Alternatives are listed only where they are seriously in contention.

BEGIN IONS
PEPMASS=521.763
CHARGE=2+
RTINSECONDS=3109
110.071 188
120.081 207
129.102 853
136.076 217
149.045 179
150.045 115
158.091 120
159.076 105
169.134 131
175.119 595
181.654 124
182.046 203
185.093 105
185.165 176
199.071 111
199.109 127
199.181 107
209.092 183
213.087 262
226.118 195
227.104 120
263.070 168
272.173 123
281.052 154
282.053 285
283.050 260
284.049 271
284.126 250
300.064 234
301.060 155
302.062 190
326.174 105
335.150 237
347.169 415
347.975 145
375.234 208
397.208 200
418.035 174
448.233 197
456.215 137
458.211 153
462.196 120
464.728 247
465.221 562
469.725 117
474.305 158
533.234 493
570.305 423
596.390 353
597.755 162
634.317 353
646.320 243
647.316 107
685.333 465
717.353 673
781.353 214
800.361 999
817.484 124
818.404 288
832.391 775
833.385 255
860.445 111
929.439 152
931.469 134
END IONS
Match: LPDALADGDR (confident)
Formula: C43H71N13O17
Monoisotopic mass: 1041.5091 Da
Explained intensity: 30%
Cleavages seen: 8 of 9
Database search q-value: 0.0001
Order taken from the database: G8-D9
Marked peaks: 158.091 [y1-NH3+], 175.119 [y1+], 284.126 [int(PDA)], 326.174 [b3+], 347.169 [y3+], 397.208 [b4+], 456.215 [y9-H2O++], 462.196 [y4+], 465.221 [y9++], 533.234 [y5+], 646.320 [y6+], 717.353 [y7+], 832.391 [y8+], 929.439 [y9+]

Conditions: Derived from Mycobacterium tuberculosis H37Rv. The protease here was trypsin. Instrument = Orbitrap Eclipse.